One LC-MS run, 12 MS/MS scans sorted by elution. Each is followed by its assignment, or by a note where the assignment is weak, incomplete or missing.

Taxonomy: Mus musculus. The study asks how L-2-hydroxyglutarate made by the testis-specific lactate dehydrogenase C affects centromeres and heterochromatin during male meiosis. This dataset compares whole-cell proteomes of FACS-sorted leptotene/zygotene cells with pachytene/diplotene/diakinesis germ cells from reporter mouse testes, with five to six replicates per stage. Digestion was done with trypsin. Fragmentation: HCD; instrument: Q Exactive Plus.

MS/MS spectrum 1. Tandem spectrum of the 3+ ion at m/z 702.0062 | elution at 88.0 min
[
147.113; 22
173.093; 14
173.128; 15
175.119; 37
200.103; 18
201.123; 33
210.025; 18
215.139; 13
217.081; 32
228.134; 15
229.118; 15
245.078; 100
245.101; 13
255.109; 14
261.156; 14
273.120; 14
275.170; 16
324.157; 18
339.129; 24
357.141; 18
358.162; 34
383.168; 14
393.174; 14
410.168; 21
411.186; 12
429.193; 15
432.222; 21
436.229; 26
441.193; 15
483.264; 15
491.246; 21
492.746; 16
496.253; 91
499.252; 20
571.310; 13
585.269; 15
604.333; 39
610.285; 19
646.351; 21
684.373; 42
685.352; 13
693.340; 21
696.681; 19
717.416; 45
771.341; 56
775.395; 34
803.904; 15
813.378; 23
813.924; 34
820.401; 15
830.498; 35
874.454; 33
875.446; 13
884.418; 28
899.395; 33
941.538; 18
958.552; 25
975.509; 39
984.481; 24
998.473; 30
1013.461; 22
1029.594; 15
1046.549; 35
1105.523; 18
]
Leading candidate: HSSALPPESAQVQGYDFNR at M+1 (prob. 0.85); something else (prob. 0.15)
Explained intensity: 23% | Protein match: Deoxyhypusine synthase (Dhps, Q3TXU5) | Observed mass: 2102.997 Da (M+1 peak)
Matched peaks:
mz,ion
496.253,b(5)
771.341,y(6)
175.119,y(1)
899.395,y(7)
998.473,y(8)
436.229,y(3)
610.285,int. PPESAQ
1105.523,b(11)
324.157,int. PPE
441.193,y(7)-H2O++
383.168,b(4)
411.186,int. PPES

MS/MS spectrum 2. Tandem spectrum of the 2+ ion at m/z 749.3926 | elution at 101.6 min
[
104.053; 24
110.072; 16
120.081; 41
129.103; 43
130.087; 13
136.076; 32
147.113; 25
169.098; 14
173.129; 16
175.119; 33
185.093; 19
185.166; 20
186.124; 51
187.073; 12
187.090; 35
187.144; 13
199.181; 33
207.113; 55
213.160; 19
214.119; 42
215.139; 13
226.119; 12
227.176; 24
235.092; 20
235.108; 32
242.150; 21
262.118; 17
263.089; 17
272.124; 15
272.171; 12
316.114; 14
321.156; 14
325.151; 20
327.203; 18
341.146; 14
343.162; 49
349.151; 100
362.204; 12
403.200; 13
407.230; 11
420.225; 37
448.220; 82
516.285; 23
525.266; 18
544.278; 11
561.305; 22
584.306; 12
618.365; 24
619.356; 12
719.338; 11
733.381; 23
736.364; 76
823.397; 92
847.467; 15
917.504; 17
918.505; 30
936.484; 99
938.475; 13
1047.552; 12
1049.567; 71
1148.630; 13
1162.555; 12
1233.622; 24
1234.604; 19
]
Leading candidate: SFNVIISPNYNTK at M+1 (prob. 0.99)
Explained intensity: 66% | Protein match: Testis expressed gene 16 (Tex16, F6Z198) | Observed mass: 1496.771 Da (M+1 peak)
Matched peaks:
mz,ion
349.151,b(3)
936.484,y(8)
823.397,y(7)
448.220,b(4)
736.364,y(6)
1049.567,y(9)
207.113,a(2)
186.124,int. NV-CO
129.103,y(1)-H2O
214.119,int. NV
120.081,imm. F
420.225,a(4)
199.181,int. II-CO
136.076,imm. Y
235.108,b(2)
147.113,y(1)
227.176,int. II
516.285,y(9)-H2O++
561.305,b(5)
185.166,int. VI-CO
185.093,int. SP
213.160,int. VI
327.203,int. NVI
525.266,y(4)
262.118,int. FN
321.156,a(3)
1148.630,y(10)
130.087,y(1)-NH3
403.200,y(7)-H2O++
362.204,y(3)
719.338,y(6)-NH3
544.278,b(5)-NH3

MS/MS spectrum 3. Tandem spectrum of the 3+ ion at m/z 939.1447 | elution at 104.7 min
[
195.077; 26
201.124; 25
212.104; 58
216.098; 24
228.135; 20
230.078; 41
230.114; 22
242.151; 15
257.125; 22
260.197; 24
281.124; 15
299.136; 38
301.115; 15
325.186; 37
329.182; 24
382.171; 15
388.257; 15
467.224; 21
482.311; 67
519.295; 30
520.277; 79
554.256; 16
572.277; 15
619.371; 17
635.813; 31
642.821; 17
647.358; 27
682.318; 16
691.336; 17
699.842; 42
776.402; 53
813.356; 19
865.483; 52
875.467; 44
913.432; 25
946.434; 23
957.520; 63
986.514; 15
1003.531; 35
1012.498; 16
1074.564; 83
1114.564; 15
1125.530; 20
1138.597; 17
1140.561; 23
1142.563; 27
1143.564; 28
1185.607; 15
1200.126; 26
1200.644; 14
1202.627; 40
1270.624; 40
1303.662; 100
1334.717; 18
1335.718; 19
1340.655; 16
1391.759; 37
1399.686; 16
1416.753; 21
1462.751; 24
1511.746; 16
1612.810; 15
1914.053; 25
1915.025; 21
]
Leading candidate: NPSTNFREPVQQLTQAQVEQMQLK at M+1 (prob. 0.90)
Explained intensity: 57% | Protein match: Spermidine synthase (Srm, Q64674) | Observed mass: 2814.412 Da (M+1 peak)
Matched peaks:
mz,ion
1303.662,y(11)
1074.564,y(9)
212.104,b(2)
776.402,y(6)
875.467,y(7)
699.842,b(12)++
1202.627,y(10)
1270.624,b(11)
299.136,b(3)
325.186,int. PVQ
1003.531,y(8)
635.813,b(11)++
519.295,y(4)
1143.564,b(10) 13C
647.358,y(5)
1142.563,b(10)
195.077,b(2)-NH3
216.098,int. TN
260.197,y(2)
946.434,b(8)
230.114,int. TQ
257.125,int. QQ
1416.753,y(12)
1125.530,b(10)-NH3
228.135,int. VQ
691.336,b(12)-NH3++
1511.746,b(13)
1185.607,y(10)-NH3
388.257,y(3)
1114.564,a(10)
382.171,b(4)-H2O
242.151,int. QL
281.124,b(3)-H2O
1612.810,b(14)

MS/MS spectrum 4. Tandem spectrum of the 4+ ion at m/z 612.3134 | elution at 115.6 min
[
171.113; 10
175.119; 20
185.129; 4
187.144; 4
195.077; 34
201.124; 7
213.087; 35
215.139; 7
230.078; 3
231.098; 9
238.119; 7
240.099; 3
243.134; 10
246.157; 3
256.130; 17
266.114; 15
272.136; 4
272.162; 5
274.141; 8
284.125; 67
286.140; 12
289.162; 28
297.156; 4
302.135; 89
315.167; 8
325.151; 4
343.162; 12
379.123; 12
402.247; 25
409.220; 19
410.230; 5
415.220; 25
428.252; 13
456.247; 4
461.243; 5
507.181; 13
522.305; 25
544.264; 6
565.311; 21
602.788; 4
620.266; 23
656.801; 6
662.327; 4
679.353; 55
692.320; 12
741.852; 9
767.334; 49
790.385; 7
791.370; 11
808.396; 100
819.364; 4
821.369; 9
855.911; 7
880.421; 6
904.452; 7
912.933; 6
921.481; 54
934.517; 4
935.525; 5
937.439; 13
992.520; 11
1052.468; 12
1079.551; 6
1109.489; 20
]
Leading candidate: DIADRFNVDHEAVLDNVLYAR at M+1 (prob. 0.90)
Explained intensity: 12% | Protein match: Meiotic recombination protein DMC1/LIM15 homolog (Dmc1, Q61880) | Observed mass: 2445.224 Da (M+1 peak)
Matched peaks:
mz,ion
522.305,y(4)
175.119,y(1)
409.220,y(3)
692.320,b(12)++
741.852,b(13)++
855.911,b(15)++
201.124,a(2)
912.933,b(16)++
656.801,b(11)++
272.162,a(3)
246.157,y(2)

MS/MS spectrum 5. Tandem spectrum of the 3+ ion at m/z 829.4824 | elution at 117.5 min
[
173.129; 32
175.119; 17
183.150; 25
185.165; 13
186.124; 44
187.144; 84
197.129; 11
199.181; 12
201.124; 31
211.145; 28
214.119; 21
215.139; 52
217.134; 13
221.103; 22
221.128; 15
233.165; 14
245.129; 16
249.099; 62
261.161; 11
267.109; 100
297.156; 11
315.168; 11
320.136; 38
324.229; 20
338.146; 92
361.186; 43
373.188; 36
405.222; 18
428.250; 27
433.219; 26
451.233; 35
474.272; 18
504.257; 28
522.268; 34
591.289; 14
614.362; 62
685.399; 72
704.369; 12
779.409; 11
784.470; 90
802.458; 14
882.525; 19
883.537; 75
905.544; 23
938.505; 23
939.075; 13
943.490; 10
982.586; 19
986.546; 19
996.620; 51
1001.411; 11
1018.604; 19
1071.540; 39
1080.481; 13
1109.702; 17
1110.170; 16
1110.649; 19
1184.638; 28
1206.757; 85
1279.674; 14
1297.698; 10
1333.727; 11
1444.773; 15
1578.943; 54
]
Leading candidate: EHALASLGKPFQPLLVVAPTQLR at M+1 (prob. 0.99)
Explained intensity: 68% | Protein match: Zinc phosphodiesterase ELAC protein 2 (Elac2, Q80Y81) | Observed mass: 2485.425 Da (M+1 peak)
Matched peaks:
mz,ion
267.109,b(2)
338.146,b(3)
784.470,y(7)
1206.757,y(11)
883.537,y(8)
685.399,y(6)
249.099,b(2)-H2O
614.362,y(5)
1578.943,y(14)
996.620,y(9)
186.124,int. GK
320.136,b(3)-H2O
373.188,int. PFQ
451.233,b(4)
522.268,b(5)
173.129,int. SL-CO
201.124,int. SL
211.145,int. PL
504.257,b(5)-H2O
433.219,b(4)-H2O
183.150,int. PL-CO
324.229,int. PLL
986.546,b(10)-H2O
982.586,y(18)++
882.525,y(16)++
175.119,y(1)
1109.702,y(10)
245.129,int. PF
1110.170,y(21)++
591.289,b(6)-H2O
1279.674,b(12)
939.075,y(17)++
217.134,int. PF-CO
704.369,b(7)-H2O
779.409,b(8)

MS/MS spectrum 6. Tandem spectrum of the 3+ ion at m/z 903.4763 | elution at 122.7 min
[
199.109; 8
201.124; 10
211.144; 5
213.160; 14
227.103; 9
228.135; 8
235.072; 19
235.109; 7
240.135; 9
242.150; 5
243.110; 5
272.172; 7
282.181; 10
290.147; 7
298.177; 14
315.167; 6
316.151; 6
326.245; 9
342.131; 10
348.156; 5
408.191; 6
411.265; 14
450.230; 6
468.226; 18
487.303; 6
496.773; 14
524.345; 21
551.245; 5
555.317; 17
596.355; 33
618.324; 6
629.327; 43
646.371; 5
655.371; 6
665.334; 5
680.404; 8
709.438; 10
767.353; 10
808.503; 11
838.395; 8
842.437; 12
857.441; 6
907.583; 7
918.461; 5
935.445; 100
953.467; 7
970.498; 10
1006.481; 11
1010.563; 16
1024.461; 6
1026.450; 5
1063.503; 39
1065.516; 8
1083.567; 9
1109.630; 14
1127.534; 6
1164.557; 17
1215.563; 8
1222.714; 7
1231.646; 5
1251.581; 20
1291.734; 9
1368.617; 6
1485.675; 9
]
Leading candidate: TPVLISSPSQVLSFSTGAPASTETSSR at M+1 (prob. 0.90)
Explained intensity: 53% | Protein match: Predicted gene, 61616 (Gm61616, A0ABA7IXC9) | Observed mass: 2707.407 Da (M+1 peak)
Matched peaks:
mz,ion
935.445,y(9)
1063.503,y(11)
524.345,b(5)
1251.581,y(13)
468.226,y(9)++
1164.557,y(12)
1010.563,b(10)
411.265,b(4)
213.160,int. VL
1109.630,b(11)
298.177,b(3)
1006.481,y(10)
201.124,int. IS
767.353,y(7)
1291.734,b(13)-H2O
326.245,int. VLI
240.135,int. APA
1485.675,y(15)
838.395,y(8)
680.404,b(7)-H2O
228.135,int. QV
199.109,b(2)
1222.714,b(12)
235.109,int. SF
315.167,int. SQV
450.230,y(4)

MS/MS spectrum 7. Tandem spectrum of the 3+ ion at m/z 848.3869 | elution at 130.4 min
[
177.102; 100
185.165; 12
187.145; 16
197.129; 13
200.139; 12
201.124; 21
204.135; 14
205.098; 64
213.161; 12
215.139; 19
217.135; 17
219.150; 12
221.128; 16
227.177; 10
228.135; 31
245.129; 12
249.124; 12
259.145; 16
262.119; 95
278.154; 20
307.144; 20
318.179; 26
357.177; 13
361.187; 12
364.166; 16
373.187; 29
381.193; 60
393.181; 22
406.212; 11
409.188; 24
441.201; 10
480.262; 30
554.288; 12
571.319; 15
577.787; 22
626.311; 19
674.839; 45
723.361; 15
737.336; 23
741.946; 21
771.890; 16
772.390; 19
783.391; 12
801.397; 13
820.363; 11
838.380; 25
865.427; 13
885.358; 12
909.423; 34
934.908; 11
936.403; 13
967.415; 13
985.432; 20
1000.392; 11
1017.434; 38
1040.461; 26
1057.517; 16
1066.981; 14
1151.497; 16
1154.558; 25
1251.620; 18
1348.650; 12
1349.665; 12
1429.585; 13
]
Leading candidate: VQEETTLVDDPFQMATGGMVDMK at M+1 (prob. 0.45); VQEETTLVDDPFQ(deam)MATGGMVDMK (prob. 0.40)
Either deamidation, or the instrument picked a heavier isotope.
Protein match: Splicing factor C9orf78 homolog (Q3TQI7) | Observed mass: 2542.139 Da (M+1 peak)
Matched peaks, assuming the first:
mz,ion
909.423,y(9)
228.135,b(2)
1040.461,y(10)
838.380,y(8)
737.336,y(7)
393.181,y(3)
278.154,y(2)
1151.497,y(11)-NH3
357.177,b(3)
801.397,b(7)
200.139,a(2)
783.391,b(7)-H2O
820.363,y(8)-H2O

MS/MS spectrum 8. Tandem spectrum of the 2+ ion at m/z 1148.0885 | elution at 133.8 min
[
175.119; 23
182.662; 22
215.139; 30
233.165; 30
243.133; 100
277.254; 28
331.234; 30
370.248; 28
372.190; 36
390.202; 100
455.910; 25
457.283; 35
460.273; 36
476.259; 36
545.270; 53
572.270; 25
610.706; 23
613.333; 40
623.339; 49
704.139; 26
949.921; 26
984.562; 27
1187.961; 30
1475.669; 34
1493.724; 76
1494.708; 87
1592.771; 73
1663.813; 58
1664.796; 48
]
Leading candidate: ELFLQAVEEEQNGALYEAIK at M+1 (prob. 0.90)
Explained intensity: 51% | Protein match: F-box only protein 9 (Fbxo9, Q8BK06) | Observed mass: 2294.162 Da (M+1 peak)
Matched peaks:
mz,ion
243.133,b(2)
390.202,b(3)
1493.724,y(13)
1592.771,y(14)
1663.813,y(15)
623.339,y(5)
613.333,b(5)-H2O
460.273,y(4)
372.190,b(3)-H2O
215.139,a(2)
331.234,y(3)

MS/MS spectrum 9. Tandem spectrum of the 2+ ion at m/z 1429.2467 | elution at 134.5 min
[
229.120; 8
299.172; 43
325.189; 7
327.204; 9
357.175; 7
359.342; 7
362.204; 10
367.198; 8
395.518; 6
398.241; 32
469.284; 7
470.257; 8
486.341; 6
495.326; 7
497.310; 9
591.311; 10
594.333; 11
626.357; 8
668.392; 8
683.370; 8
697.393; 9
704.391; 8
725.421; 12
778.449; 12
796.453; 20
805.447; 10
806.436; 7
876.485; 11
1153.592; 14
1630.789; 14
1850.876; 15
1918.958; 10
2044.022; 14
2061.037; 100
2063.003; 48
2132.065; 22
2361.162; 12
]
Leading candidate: GIQVVDLAPLGYNYTVNYATLTQTNK at M+1 (prob. 0.99)
Explained intensity: 69% | Protein match: Probable E3 ubiquitin-protein ligase DTX2 (Dtx2, Q8R3P2) | Observed mass: 2856.479 Da (M+1 peak)
Matched peaks:
mz,ion
2061.037,y(18)
299.172,b(3)
398.241,b(4)
2132.065,y(19)
796.453,b(8)
1850.876,y(16)
2044.022,y(18)-NH3
1153.592,y(10)
1630.789,y(14)
725.421,b(7)
778.449,b(8)-H2O
876.485,y(8)
594.333,b(6)-H2O
362.204,y(3)
805.447,y(7)
591.311,y(5)
497.310,b(5)
327.204,int. QVV
229.120,int. DL
704.391,y(6)

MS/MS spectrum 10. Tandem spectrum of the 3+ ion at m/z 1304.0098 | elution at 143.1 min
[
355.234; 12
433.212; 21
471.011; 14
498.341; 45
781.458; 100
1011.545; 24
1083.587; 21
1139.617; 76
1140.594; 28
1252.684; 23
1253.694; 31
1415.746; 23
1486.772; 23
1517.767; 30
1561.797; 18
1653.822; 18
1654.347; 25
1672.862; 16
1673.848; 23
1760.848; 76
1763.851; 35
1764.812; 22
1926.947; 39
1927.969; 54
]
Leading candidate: VFADGLALSPAGGAADRDELPVLADAYLGATEPGEPLLR at M+2 (prob. 0.90)
Explained intensity: 58% | Protein match: Tesmin (Tesmin, Q9WTJ6) | Observed mass: 3909.008 Da (M+2 peak)
Matched peaks:
mz,ion
781.458,y(7)
1139.617,y(11)
498.341,y(4)
1926.947,b(20)
1253.694,y(12) 13C
1517.767,y(30)++
1011.545,y(9)
1252.684,y(12)
1486.772,y(14)
1415.746,y(13)
433.212,b(4)
1672.862,y(16)
355.234,int. GLAL

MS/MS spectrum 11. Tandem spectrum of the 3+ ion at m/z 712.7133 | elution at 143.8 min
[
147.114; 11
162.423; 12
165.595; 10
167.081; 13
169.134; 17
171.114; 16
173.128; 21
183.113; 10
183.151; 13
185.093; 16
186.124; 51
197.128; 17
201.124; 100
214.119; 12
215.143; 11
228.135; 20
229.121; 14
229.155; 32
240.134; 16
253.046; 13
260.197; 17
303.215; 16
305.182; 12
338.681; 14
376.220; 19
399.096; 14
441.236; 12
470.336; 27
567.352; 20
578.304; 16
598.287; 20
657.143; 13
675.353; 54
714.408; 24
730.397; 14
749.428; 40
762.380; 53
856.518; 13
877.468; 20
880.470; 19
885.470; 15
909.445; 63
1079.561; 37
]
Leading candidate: DLPSSASVSVLGLFSPAMASAK at M+1 (prob. 0.90)
Explained intensity: 45% | Protein match: Thioredoxin domain-containing protein 16 (Txndc16, Q7TN22) | Observed mass: 2135.118 Da (M+1 peak)
Matched peaks:
mz,ion
201.124,a(2)
909.445,y(9)
675.353,y(7)
762.380,y(8)
1079.561,y(11)
376.220,y(4)
185.093,int. PS
171.114,int. LG
578.304,y(6)
229.121,b(2)
730.397,y(15)-H2O++
167.081,int. PS-H2O
305.182,y(3)
147.114,y(1)

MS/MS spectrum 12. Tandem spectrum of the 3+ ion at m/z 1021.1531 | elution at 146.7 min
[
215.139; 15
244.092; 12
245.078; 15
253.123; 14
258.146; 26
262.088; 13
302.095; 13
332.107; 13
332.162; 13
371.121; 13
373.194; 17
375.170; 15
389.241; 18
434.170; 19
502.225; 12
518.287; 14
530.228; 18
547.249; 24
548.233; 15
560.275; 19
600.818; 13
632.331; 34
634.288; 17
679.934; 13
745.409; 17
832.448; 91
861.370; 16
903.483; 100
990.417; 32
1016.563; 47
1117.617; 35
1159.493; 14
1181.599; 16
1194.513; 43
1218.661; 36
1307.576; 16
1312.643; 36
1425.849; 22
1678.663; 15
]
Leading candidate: FGNDLSDAM(ox)QVLDEGSFTTLASLNELEK at M+1 (prob. 0.99)
Explained intensity: 69% | Protein match: Serine/threonine-protein kinase 31 (Stk31, Q99MW1) | Observed mass: 3060.437 Da (M+1 peak)
Matched peaks:
mz,ion
903.483,y(8)
832.448,y(7)
1016.563,y(9)
1194.513,b(11)
1218.661,y(11)
1117.617,y(10)
632.331,y(5)
258.146,y(2)-H2O
547.249,b(5)
434.170,b(4)
389.241,y(3)
530.228,b(5)-NH3
634.288,b(6)
745.409,y(6)
1307.576,b(12)
245.078,int. DE
1678.663,b(16)-NH3
375.170,int. M(ox)QV
215.139,int. TL
518.287,y(4)
600.818,y(11)-H2O++
244.092,int. NE